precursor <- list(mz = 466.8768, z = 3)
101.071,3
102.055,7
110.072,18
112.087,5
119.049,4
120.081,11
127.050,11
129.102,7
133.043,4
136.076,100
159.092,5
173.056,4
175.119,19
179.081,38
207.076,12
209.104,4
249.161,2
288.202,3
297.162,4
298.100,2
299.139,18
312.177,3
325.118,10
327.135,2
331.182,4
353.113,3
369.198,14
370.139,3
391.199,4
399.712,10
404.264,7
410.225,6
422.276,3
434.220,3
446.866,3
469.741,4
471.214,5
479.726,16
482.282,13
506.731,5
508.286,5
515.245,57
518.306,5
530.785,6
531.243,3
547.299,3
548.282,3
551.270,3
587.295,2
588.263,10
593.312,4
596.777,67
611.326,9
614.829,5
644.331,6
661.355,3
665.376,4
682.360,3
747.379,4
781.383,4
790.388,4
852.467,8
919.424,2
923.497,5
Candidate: (carb)-YYAC(cam)HLC(cam)GRR [0.99]
Modified residues: carbamylation on the N-terminus, carbamidomethylation on C4 and carbamidomethylation on C7 | Calculated monoisotopic mass: 1397.6081 Da | Error: +0.3 ppm | Bond coverage: 6 of 9 | Source protein: Zinc finger and BTB domain-containing protein 2 (ZBTB2, Q8N680) | Residues: 253-262 | Order taken from the database: L6-R9
Explained peaks:
  175.119 y1
  661.355 y5
  331.182 y5 2+
  399.712 y6 2+
  479.726 y7 2+
  515.245 y8 2+
  596.777 y9 2+
  207.076 b1
  370.139 b2
  531.243 y4-NH3
  644.331 y5-NH3
  781.383 y6-NH3
  391.199 y6-NH3 2+
  471.214 y7-NH3 2+
  506.731 y8-NH3 2+
  588.263 y9-NH3 2+
  179.081 a1
  298.100 internal-C(cam)H
  110.072 imm H
  112.087 imm R-NH3
  133.043 imm C(cam)
  136.076 imm Y

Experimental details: The sample under study is from Homo sapiens. Sample details: strain: U2OS; treatment: hydroxyurea; time: 24 h; extract: His10-SUMO-2 conjugate purification (denaturing). Peptides were produced with trypsin as the protease. Fragmentation | HCD.